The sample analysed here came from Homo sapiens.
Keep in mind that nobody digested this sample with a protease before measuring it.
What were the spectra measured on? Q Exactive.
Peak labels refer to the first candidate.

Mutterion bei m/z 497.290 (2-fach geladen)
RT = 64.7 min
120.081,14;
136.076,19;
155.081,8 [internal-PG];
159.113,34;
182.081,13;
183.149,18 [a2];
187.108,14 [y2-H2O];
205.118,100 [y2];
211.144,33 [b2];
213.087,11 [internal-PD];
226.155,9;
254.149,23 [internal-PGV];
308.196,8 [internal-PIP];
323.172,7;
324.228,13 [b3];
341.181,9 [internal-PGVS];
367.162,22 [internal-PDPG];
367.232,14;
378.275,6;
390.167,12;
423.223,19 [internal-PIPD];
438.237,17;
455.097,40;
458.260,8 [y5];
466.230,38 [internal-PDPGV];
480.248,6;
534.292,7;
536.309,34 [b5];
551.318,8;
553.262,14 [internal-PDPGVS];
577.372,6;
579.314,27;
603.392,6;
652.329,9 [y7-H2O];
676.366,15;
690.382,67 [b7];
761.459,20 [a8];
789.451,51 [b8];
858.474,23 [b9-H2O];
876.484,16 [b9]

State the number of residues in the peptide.
Length: 10 residues.

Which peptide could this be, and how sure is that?
LPIPDPGVSV
Match confidence: 99%